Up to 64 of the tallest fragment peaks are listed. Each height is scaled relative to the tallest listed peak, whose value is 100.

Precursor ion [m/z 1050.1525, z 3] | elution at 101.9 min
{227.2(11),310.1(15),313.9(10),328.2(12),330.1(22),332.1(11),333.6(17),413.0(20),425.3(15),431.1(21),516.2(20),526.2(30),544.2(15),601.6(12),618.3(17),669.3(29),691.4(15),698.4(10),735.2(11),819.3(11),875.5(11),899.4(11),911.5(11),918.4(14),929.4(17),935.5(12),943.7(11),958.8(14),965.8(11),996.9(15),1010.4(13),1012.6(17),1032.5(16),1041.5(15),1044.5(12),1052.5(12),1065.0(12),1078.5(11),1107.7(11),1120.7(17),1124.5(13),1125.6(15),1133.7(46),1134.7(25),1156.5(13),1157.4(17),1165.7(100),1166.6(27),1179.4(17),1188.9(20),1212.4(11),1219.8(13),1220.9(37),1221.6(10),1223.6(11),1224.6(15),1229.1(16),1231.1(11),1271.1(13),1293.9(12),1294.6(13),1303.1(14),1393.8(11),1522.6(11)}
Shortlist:
* CPETLFQPSFIGM[+15.9949]ESAGIHETTYN[+0.9840]SIMK (confidence 0.40)
* CPETLFQP[+15.9949]SFIGMESAGIHETTYN[+0.9840]SIMK (confidence 0.35)
Observed mass: 3147.436 Da
Fragment matches under the best match:
{227.2(11) "?",310.1(15) "?",313.9(10) "?",328.2(12) "?",330.1(22) "b3",332.1(11) "?",333.6(17) "?",413.0(20) "?",425.3(15) "?",431.1(21) "b4",516.2(20) "?",526.2(30) "b5-H2O",544.2(15) "b5",601.6(12) "?",618.3(17) "?",669.3(29) "y11++",691.4(15) "b6",698.4(10) "?",735.2(11) "?",819.3(11) "b7",875.5(11) "?",899.4(11) "b8-NH3",911.5(11) "?",918.4(14) "?",929.4(17) "?",935.5(12) "?",943.7(11) "y17++",958.8(14) "?",965.8(11) "?",996.9(15) "?",1010.4(13) "?",1012.6(17) "?",1032.5(16) "?",1041.5(15) "?",1044.5(12) "?",1052.5(12) "?",1065.0(12) "?",1078.5(11) "?",1107.7(11) "?",1120.7(17) "?",1124.5(13) "?",1125.6(15) "?",1133.7(46) "b10-NH3",1134.7(25) "b10-NH3 isotope",1156.5(13) "?",1157.4(17) "?",1165.7(100) "y21++",1166.6(27) "?",1179.4(17) "?",1188.9(20) "?",1212.4(11) "?",1219.8(13) "?",1220.9(37) "y22-H2O++ or y22-NH3++",1221.6(10) "?",1223.6(11) "?",1224.6(15) "y10",1229.1(16) "?",1231.1(11) "?",1271.1(13) "?",1293.9(12) "?",1294.6(13) "?",1303.1(14) "y23++",1393.8(11) "?",1522.6(11) "?"}

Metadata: The biological source of the sample is Homo sapiens. The sample: material: skeletal muscle biopsy; clinical group: healthy (no neuromuscular disorder); extract: whole tissue protein lysate, tryptic digest. Digest: trypsin. Fragmentation: HCD; instrument: Orbitrap Fusion Lumos. The fragment scans are low resolution (about ±0.5 m/z).